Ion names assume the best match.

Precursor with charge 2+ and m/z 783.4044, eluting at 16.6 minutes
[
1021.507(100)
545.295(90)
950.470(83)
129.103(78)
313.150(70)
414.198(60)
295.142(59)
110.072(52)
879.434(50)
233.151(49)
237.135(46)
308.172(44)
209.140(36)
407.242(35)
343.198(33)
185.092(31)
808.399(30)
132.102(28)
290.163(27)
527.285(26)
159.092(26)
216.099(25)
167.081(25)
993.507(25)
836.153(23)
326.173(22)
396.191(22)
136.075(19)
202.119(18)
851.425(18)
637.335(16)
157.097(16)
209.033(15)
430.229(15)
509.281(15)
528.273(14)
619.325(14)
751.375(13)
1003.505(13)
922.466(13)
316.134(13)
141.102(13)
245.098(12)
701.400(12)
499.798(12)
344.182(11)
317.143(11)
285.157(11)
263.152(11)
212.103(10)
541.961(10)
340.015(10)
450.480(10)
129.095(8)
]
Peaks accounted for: 110.07 imm(H), 132.10 y1, 157.10 int. PS-28, 167.08 int. PS-18, 185.09 int. PS, 209.14 a2, 216.10 int. SQ, 233.15 y2, 237.14 b2, 290.16 b3-18, 295.14 int. PSQ-18, 308.17 b3, 313.15 int. PSQ, 343.20 y3-18, 344.18 y3-17, 407.24 b4, 414.20 int. PSQT, 430.23 y4-18, 527.29 y5-18, 528.27 y5-17, 545.30 y5, 619.33 b6-18, 637.34 b6, 751.38 b8, 808.40 b9, 879.43 b10, 950.47 b11, 1003.51 b12-18, 1021.51 b12
Candidate: HVAVTEGGGAAAPSQTL
ID confidence: 99%
Other possibilities: none found
PTMs: none | Bonds covered: 11 of 16 | Protein: Peptidase C14 caspase domain-containing protein (NITMOv2_3684, A0A0K2GGK9) | Observed mass: 1564.794 Da | Residues whose order the peaks leave open: H1-V2, T5-E6, P13-Q15

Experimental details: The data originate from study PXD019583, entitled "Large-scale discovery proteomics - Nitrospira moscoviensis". Source organism: Nitrospira moscoviensis. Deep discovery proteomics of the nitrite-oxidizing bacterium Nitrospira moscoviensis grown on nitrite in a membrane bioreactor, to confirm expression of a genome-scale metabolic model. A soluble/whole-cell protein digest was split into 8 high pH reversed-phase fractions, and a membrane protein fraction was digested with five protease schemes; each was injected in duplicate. Conditions of this sample: strain: M-1; genome: NZ_CP011801.1; material: cells; medium: NOB mineral salts medium with nitrite; setting: membrane bioreactor, steady state; extract: membrane protein fraction (DDM solubilised). Digestion: chymotrypsin. The peptides were measured on Q Exactive.